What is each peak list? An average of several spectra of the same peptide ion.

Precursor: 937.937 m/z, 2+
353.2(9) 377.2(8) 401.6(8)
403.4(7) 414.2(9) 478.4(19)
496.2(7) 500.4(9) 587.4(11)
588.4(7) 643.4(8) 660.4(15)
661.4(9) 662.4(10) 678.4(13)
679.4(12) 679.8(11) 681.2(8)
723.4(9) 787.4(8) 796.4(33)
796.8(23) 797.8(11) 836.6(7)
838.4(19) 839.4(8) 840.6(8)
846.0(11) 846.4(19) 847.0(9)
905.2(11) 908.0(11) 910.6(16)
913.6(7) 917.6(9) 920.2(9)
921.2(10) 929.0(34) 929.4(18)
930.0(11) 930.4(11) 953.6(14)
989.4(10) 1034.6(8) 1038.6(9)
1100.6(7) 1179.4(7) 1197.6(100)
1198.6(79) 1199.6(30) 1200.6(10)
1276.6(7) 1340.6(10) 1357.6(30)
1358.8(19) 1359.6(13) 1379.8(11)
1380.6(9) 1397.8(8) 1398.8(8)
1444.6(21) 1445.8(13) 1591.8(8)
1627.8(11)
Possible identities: {"IAVFSC(cam)PFDC(cam)TVTETK": 0.99}
Modified residues: carbamidomethylation on C6 and carbamidomethylation on C10 | Formula: C82H127N19O27S2 | Calculated mass: 1873.8590 Da | Intensity explained: 52% | Stretches of unproven order: I1-A2, C10-V12, T15-K16
Explained peaks:
| m/z | ion |
|---|---|
| 377.2 | y3 |
| 403.4 | a4 |
| 478.4 | y4 |
| 500.4 | b5-H2O |
| 660.4 | b6-H2O or y6-H2O |
| 678.4 | b6 or y6 |
| 787.4 | y13-H2O^2+ |
| 796.4 | y13^2+ |
| 838.4 | y7 |
| 839.4 | y7 isotope |
| 846.0 | y14^2+ |
| 929.0 | parent-H2O^2+ |
| 953.6 | y8 |
| 1100.6 | y9 |
| 1197.6 | y10 |
| 1198.6 | y10 isotope |
| 1340.6 | y11-NH3 |
| 1357.6 | y11 |
| 1397.8 | b12 |
| 1398.8 | b12 isotope |
| 1444.6 | y12 |
| 1591.8 | y13 |
| 1627.8 | b14 |

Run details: The material is from Danio rerio. Peptide fragmentation: CID. MS2 resolution: low (0.5 m/z tolerance).